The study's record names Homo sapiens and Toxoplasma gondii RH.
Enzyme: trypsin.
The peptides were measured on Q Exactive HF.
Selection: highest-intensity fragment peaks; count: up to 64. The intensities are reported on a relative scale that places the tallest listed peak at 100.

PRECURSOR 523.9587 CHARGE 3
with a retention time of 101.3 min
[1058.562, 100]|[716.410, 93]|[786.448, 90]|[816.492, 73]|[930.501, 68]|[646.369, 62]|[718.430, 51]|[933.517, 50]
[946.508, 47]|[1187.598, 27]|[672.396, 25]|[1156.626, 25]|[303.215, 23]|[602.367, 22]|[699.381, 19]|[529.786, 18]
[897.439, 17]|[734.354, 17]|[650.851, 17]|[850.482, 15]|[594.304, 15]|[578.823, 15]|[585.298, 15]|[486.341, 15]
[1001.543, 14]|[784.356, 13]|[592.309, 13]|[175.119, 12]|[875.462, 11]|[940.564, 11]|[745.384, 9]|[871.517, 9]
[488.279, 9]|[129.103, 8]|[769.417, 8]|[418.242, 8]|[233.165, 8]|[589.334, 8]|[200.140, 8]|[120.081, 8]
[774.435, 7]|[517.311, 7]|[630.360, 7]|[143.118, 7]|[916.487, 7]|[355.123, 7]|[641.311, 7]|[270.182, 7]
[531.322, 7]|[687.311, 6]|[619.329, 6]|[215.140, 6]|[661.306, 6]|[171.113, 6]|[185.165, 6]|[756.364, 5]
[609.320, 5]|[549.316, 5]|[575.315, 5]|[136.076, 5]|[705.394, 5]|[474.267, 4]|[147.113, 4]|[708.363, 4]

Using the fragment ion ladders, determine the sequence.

The precursor at m/z 523.9587 with charge 3+ has a neutral mass of 1568.854 Da.

Start at 19.018 (water plus a proton) and follow the y series from the C-terminus:
y1 175.119: +156.101 = R
y2 303.215: +128.096 = K
y3 418.242: +115.027 = D
y4 531.322: +113.080 = L/I
y5 602.367: +71.045 = A
y6 716.410: +114.043 = N
y8 930.501: +214.091 = possibly D + V
y9 1001.543: +71.042 = A
y10 1058.562: +57.019 = G
y11 1187.598: +129.036 = E
Last y -> MH+ (whole peptide): 382.26 = residues left unassigned

b ladder, read from the N-terminal end, beginning with a proton (1.007):
b2 171.113: +170.106 = possibly A + V, or G + L/I
b3 270.182: +99.069 = V

The complement of y 1187.598 lies 113.09 from b 270.182: L/I

The steps fix {170.106}VLEGA{214.091}NALDKR, where a mass stands for residues that they leave open. L = Leu or Ile.

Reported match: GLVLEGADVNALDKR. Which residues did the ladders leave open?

GL weighs 170.106, for the gap of 170.106.
DV weighs 214.095, for the gap of 214.091.
Its calculated mass is 1568.852 Da, and the precursor gives 1568.854.

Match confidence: 99%
Assigned peaks:
m/z 1058.562: y10
m/z 716.410: y6
m/z 930.501: y8
m/z 1187.598: y11
m/z 303.215: y2
m/z 602.367: y5
m/z 699.381: y6-17
m/z 529.786: y10^2
m/z 650.851: y12^2
m/z 594.304: y11^2
m/z 585.298: y11-18^2
m/z 1001.543: y9
m/z 175.119: y1
m/z 418.242: y3
m/z 143.118: a2
m/z 270.182: b3
m/z 531.322: y4
m/z 171.113: b2